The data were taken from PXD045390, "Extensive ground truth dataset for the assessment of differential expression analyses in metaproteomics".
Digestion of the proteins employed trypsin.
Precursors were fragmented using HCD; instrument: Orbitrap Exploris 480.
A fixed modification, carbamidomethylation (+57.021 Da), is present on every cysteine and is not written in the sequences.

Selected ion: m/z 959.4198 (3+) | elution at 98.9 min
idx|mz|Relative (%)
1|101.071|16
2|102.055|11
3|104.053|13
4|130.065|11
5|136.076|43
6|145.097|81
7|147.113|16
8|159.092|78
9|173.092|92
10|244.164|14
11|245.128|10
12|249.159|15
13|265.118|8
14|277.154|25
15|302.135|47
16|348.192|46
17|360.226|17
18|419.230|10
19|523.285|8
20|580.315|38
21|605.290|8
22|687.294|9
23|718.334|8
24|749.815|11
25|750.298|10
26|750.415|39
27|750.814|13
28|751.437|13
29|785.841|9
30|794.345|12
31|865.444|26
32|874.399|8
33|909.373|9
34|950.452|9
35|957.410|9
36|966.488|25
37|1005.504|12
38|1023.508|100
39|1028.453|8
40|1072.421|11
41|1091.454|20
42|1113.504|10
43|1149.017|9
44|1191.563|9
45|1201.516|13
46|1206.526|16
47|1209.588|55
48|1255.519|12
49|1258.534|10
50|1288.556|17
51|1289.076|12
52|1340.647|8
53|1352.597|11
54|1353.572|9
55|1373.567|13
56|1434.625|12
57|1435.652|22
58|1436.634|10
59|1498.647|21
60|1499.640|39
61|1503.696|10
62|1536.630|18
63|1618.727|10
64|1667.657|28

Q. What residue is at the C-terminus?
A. Residue: lysine (K).

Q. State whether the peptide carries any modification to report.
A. No, none.

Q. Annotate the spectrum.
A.
- y1 +K, 147.113
- y3 +NV, 360.226
- y4 +Y, 523.285
- y5 +G, 580.315
- y7 +GI, 750.415
- y8 +D, 865.444
- y9 +T, 966.488
- y10 +G, 1023.508
- y11 +W, 1209.588
- y11^2+, 605.290
- y12 +M, 1340.647
- y13 +Y, 1503.696
- y14 +D, 1618.727
- y20^2+, 1113.504
- y21^2+ +A, 1149.017
- y22^2+ +D, 1206.526
- y24^2+ +EY, 1352.597
- b2 +TA, 173.092
- b3 +E, 302.135
- b12, 1258.534
- b13 +D, 1373.567
- b13^2+, 687.294
- b14 +Y, 1536.630
- b15 +M, 1667.657
- y10-H2O, 1005.504
- y11-H2O, 1191.563
- a2, 145.097
- imm E, 102.055
- imm M, 104.053
- imm Y, 136.076
- imm W, 159.092

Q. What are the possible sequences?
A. TAEYDAGNEHAVDYMWGTDGIGYNVK
Est. probability: 99%

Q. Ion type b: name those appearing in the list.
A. b2, b3, b12, b13, b14 and b15.

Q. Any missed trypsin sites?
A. No.

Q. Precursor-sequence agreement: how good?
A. That is an error of -0.7 ppm, since the calculated m/z is 959.4205.